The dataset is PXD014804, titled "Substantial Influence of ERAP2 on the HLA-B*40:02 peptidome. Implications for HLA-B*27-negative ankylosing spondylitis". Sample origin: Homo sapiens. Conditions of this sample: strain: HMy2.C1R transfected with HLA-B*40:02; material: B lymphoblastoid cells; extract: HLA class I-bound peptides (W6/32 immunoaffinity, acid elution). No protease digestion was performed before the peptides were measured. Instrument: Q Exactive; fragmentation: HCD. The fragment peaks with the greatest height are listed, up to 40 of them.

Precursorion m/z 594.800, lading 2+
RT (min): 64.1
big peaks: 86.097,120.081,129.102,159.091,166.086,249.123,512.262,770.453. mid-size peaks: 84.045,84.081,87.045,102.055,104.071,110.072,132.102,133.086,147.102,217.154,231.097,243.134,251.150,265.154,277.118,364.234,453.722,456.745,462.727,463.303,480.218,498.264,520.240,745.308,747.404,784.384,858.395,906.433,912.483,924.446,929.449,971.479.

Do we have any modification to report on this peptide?
The answer is no.

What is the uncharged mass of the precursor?
Result 1187.585 Da; calc: (m/z − 1.00728) × 2.

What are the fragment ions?
y1 166.086 | y2 265.154 | y6 784.384 | y7 912.483 | y7(2+) 456.745 | b2 277.118 | b4 520.240 | b7 924.446 | b7(2+) 462.727 | b8(2+) 512.262 | b7-H2O 906.433 | b7-H2O(2+) 453.722 | a2 249.123 | E-H2O immonium 84.045 | K-NH3 immonium 84.081 | E immonium 102.055 | F immonium 120.081

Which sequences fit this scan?
FEKDFKEVF (confident, 99%)

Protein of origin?
Nuclear body protein SP140-like protein (SP140L, Q9H930), residues 563 to 571.

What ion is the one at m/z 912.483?
m/z 912.483 is assigned as y7, that is, the last 7 residues (KDFKEVF), charge 1+.

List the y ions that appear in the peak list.
y1, y2, y6 and y7.

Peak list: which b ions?
b2, b4, b7 and b8.